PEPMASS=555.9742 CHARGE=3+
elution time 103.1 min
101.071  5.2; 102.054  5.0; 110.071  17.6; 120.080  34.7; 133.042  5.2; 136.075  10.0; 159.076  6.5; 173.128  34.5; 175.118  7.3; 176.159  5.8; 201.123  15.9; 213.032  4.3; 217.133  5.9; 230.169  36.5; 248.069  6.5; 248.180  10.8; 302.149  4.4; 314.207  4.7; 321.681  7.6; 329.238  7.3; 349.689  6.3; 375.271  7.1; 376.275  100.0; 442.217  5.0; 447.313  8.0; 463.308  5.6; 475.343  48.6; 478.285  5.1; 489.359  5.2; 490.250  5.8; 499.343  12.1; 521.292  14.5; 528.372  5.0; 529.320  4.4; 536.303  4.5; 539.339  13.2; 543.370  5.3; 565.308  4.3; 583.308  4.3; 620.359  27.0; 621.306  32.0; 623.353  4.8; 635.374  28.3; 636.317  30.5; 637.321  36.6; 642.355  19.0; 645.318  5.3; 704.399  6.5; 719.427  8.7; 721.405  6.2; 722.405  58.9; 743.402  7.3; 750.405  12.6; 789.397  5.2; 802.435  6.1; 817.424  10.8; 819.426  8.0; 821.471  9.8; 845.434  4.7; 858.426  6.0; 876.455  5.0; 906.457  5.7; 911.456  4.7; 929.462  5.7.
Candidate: TVLETGPFVSC(cam)VK(tmt) - firm
Formula: C72[13C]4H125N16[15N]O22S; Theoretical neutral mass: 1664.9010 Da; Precursor mass error: -0.2 ppm; Matched intensity: 49%; Bond coverage: 7 of 12; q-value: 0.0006; Measured neutral mass: 1664.901 Da; Residues whose order the peaks leave open: T1-V2, E4-F8
Marked peaks:
  102.054 Imm-E
  120.080 Imm-F
  133.042 Imm-C(cam)
  159.076 internal TG
  173.128 a2
  201.123 b2
  230.169 whole tag
  248.069 internal SC(cam)
  302.149 internal GPF
  314.207 b3
  376.275 y1
  475.343 y2
  583.308 b6-H2O
  635.374 y3
  704.399 y4-H2O
  722.405 y4
  821.471 y5
  845.434 b8

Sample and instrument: The analysed material came from Felis catus. Recorded for this sample: material: kidney cortex. Protease for the digest: trypsin. These spectra were measured on Orbitrap Fusion Lumos.